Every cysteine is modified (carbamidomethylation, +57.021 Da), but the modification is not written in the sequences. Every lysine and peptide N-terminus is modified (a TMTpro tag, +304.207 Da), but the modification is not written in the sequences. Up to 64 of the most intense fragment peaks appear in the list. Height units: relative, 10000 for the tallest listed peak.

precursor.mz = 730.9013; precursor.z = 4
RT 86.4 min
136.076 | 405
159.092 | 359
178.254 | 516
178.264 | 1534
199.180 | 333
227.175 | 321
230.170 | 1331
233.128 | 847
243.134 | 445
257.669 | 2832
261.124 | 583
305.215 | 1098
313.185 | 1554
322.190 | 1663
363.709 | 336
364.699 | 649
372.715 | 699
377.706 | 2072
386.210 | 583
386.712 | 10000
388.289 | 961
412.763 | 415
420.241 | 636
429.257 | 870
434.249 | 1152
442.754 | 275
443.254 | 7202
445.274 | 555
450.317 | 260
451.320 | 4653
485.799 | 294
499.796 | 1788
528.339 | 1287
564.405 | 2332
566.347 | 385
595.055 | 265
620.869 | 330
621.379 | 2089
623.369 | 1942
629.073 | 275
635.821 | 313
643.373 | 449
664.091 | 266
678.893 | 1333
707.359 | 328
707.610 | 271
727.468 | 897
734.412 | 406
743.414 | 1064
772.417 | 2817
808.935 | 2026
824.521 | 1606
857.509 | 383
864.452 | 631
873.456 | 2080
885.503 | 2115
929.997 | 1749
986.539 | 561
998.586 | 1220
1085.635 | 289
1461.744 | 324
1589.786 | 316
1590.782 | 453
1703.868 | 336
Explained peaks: [(159.092, "immonium W"), (305.215, "whole tag"), (445.274, "b2-CH4SO+"), (451.320, "y1+"), (528.339, "y4++"), (566.347, "y2+"), (621.379, "y5++"), (623.369, "y3+"), (643.373, "b4-CH4SO+"), (678.893, "y6++"), (734.412, "y7-H2O++"), (743.414, "y7++"), (772.417, "y14+++"), (808.935, "y8++"), (864.452, "y9-H2O++"), (873.456, "y9++"), (885.503, "b6-CH4SO+"), (929.997, "y10++"), (986.539, "y11++"), (998.586, "b7-CH4SO+")]
Interpretation: M[+15.9949]GPTELLIEMEDWKGDK - fairly high
Modifications: oxidation on M1; Molecular formula: C111[13C]21H213N23[15N]6O39S2; Calculated monoisotopic mass: 2919.5544 Da; Bonds covered: 12 of 16; Protein match: Fibrinogen beta chain (Fgb, Q8K0E8); Residues: 325-341; Organism: Mus musculus; Residues the ladder does not order: M1-P3, T4-L6

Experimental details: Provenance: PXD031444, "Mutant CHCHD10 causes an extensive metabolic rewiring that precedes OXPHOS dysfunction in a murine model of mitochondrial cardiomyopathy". The sample was obtained from Mus musculus. Conditions of this sample: material: heart. The proteins had been digested by trypsin. Precursors were fragmented using HCD; instrument: Orbitrap Fusion Lumos.